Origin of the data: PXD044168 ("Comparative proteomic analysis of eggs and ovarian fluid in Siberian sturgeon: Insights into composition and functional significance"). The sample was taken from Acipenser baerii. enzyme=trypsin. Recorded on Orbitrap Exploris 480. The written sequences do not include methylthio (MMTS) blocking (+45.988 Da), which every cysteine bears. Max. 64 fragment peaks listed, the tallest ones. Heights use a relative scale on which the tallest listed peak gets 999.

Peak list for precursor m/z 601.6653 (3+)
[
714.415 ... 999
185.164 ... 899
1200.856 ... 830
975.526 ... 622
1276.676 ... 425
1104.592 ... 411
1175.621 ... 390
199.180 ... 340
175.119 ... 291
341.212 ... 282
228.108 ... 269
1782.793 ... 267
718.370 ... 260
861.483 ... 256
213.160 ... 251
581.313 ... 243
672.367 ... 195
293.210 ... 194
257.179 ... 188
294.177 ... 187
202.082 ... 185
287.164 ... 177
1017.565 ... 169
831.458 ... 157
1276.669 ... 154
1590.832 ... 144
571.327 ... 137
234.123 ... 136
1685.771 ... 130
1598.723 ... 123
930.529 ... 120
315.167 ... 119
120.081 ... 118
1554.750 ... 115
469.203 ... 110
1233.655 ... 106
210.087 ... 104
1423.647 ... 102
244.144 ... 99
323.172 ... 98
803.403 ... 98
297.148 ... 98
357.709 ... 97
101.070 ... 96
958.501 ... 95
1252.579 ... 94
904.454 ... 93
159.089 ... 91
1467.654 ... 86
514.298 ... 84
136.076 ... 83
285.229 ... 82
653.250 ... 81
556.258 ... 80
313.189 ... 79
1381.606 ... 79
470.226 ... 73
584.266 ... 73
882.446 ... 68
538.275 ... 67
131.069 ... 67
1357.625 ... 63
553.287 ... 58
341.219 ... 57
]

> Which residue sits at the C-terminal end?
Lysine [K].

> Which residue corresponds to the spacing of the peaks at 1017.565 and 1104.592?
The interval measures 87.027 and matches serine (S), residue mass 87.032.

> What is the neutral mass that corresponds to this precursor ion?
The value is 1801.974 Da, the product of (m/z − 1.00728) and 3.

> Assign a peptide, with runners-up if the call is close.
IVGSGLTASSVLHGMVFK
How sure: confident, 99%

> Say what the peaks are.
120.081 is imm F | 185.164 is a2 | 202.082 is internal GSG | 213.160 is b2 | 294.177 is y2 | 315.167 is internal GSGL | 581.313 is y5 | 718.370 is y6 | 831.458 is y7 | 930.529 is y8 | 1017.565 is y9 | 1104.592 is y10 | 1175.621 is y11 | 1276.669 is y12 | 1590.832 is y16

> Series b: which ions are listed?
b2.